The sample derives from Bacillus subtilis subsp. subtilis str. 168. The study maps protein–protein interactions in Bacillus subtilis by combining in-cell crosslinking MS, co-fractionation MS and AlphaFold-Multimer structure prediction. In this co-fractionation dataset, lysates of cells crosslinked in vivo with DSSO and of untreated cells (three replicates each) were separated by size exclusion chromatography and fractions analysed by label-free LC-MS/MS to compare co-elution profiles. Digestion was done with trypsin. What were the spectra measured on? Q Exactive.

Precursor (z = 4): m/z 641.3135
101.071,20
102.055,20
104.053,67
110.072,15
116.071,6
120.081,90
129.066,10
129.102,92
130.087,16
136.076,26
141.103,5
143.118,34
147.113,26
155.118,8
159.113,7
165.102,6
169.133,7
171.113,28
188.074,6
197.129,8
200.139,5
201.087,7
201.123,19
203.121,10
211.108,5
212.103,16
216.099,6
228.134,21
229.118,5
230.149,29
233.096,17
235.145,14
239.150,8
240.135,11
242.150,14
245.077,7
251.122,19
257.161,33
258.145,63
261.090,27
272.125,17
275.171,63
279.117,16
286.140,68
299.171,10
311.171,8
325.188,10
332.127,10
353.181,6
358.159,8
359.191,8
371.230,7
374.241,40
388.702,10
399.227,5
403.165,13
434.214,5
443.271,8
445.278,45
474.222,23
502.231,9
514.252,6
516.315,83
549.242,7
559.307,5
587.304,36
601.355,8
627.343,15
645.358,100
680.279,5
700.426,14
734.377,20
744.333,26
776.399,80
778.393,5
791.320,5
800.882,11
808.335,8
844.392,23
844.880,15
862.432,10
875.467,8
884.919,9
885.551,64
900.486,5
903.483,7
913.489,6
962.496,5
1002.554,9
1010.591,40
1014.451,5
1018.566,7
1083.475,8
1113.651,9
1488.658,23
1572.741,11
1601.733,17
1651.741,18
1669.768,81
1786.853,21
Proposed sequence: TKEDIFQQMDHNLSVMEAAVQK, confident
Mods: none
Precursor error: -0.2 ppm
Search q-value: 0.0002
Organism: Bacillus subtilis
Precursor neutral mass: 2561.225 Da
Stretches of unproven order: T1-K2, M9-N12
Annotation:
imm(Q)	101.071
imm(E)	102.055
imm(M)	104.053
imm(H)	110.072
imm(F)	120.081
y1-H2O	129.102
y1-NH3	130.087
int(AV-CO)	143.118
y1	147.113
int(AV)	171.113
int(NL-CO)	200.139
int(EA)	201.087
int(LS)	201.123
int(NL)	228.134
int(DI)	229.118
b2	230.149
int(ME-CO)	233.096
int(AAV)	242.150
int(ED)	245.077
y2-H2O	257.161
y2-NH3	258.145
int(ME)	261.090
int(EAA)	272.125
y2	275.171
int(AVQ)	299.171
int(MEA)	332.127
int(EDI)	358.159
b3	359.191
y3	374.241
y7(2+)	388.702
int(MEAA)	403.165
y4	445.278
b4	474.222
y5	516.315
a5	559.307
b5	587.304
y6-H2O	627.343
y6	645.358
b6	734.377
b12(2+)	744.333
y7	776.399
b13(2+)	800.882
b14(2+)	844.392
b7	862.432
y8	875.467
b15-H2O(2+)	884.919
y9	962.496
y14	1572.741
b14-H2O	1669.768
b15	1786.853